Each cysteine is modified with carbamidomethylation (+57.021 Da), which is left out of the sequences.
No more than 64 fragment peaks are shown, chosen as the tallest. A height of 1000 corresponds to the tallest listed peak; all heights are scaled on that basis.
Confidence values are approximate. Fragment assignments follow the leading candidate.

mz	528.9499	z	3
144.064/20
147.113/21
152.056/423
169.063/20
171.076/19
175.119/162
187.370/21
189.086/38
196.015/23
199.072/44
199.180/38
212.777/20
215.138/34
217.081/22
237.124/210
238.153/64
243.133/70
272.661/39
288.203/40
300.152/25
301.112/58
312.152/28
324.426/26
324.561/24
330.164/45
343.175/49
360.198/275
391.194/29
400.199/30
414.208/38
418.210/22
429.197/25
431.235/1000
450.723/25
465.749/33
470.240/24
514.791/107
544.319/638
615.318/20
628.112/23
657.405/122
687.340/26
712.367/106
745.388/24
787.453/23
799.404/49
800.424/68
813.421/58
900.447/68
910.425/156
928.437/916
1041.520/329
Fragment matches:
  175.119 y1
  189.086 ES-CO internal
  199.072 ES-H2O internal
  215.138 LE-CO internal
  217.081 ES internal
  243.133 LE internal
  272.661 y5++
  330.164 LES internal
  343.175 y3-NH3
  360.198 y3
  391.194 b7-H2O++
  400.199 b7++
  414.208 y4-NH3
  431.235 y4
  470.240 b4
  544.319 y5
  657.405 y6
  712.367 b6
  799.404 b7
  900.447 a8
  910.425 b8-H2O
  928.437 b8
  1041.520 b9
Leading candidate: PTRDLESELIAGQR [99%]
Formula: C66H113N21O24
Precursor mass error: +0.7 ppm
Explained intensity: 74%
Bond coverage: 8 of 13
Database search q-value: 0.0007
Protein match: Serine/threonine-protein kinase PRP4 homolog (prpf-4, Q19727)
Stretches of unproven order: P1-D4, L5-E6, G12-Q13

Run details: Sample from Caenorhabditis elegans. Sample conditions: material: whole worm lysate, RNA bait pulldown; time: gravid adult; medium: NGM plates with E. coli HB101. The enzyme used for digestion was trypsin. Spectrometer: Q Exactive. Fragment m/z values are singly charged equivalents where a charge could be assigned, and as recorded otherwise.